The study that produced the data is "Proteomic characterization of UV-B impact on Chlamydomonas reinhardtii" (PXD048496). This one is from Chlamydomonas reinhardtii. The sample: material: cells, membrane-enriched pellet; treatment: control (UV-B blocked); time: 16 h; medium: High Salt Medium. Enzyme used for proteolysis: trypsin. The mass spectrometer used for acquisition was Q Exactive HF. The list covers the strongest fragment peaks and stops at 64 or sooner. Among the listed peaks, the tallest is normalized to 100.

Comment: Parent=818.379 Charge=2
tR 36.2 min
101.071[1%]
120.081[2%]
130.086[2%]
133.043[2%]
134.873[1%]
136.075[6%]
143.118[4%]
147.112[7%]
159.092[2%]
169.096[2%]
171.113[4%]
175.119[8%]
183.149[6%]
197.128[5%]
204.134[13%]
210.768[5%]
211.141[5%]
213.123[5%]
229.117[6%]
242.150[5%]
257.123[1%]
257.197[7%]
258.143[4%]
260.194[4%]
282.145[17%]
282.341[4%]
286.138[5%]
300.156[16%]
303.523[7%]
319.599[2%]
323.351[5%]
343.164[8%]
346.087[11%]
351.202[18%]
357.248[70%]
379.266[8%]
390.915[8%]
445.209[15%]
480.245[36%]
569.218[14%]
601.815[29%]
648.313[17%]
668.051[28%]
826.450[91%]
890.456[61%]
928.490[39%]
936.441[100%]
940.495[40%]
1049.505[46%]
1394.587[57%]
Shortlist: {"AGIDDDINDQVEFGK": "90%"}
Formula: C69H106N18O28; Monoisotopic mass: 1634.7424 Da; Share of listed intensity explained: 25%; Bond coverage: 6 of 14; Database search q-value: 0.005; Protein match: Photosystem II CP47 reaction center protein (psbB, P37255); Protein positions: 480-494; Protein's organism: Chlamydomonas reinhardtii; Neutral mass: 1634.743 Da
Fragment annotation: 936.441 -> y8 | 480.245 -> y4 | 351.202 -> y3 | 569.218 -> b6-H2O | 204.134 -> y2 | 346.087 -> int DDD | 147.112 -> y1 | 286.138 -> int GID | 242.150 -> b3 | 130.086 -> y1-NH3 | 120.081 -> immonium F | 101.071 -> a2